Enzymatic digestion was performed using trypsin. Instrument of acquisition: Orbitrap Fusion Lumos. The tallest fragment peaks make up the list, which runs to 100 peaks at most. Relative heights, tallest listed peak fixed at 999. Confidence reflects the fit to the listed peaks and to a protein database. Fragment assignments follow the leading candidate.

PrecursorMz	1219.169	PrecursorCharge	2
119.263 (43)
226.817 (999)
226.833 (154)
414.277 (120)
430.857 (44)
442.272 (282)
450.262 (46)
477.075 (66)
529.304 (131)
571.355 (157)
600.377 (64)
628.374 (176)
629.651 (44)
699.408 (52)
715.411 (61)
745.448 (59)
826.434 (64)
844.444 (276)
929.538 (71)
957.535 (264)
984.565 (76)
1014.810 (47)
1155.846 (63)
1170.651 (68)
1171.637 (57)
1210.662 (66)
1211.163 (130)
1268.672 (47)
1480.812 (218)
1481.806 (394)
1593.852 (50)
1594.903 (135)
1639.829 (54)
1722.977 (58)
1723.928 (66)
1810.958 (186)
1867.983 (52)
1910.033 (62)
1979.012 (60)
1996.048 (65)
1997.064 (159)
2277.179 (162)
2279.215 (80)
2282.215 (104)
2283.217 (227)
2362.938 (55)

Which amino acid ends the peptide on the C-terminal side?
It is arginine (R).

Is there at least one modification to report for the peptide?
Yes, a TMTpro tag on the N-terminus.

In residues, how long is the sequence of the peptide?
It contains 18 residues.

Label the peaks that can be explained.
* 571.355 = y5
* 699.408 = y6
* 984.565 = y8
* 1170.651 = y9
* 1480.812 = y12
* 1996.048 = y17
* 442.272 = b1
* 529.304 = b2
* 628.374 = b3
* 715.411 = b4
* 844.444 = b5
* 957.535 = b6
* 1639.829 = b11
* 1979.012 = y17-NH3
* 826.434 = b5-H2O
* 414.277 = a1
* 600.377 = a3
* 929.538 = a6
* 1210.662 = precursor-NH3++
* 1211.163 = precursor-NH3++ isotope

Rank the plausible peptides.
(tmtpro)-HSVSELPVNWWVQPSVIR
Conf.: 99%
Competing matches: none in contention

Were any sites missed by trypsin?
Count: 0.

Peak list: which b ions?
b1, b2, b3, b4, b5, b6 and b11.

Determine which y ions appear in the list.
y5, y6, y8, y9, y12 and y17.

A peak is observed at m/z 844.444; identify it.
The m/z 844.444 peak is b5, meaning the first 5 residues (HSVSE), charge 1+.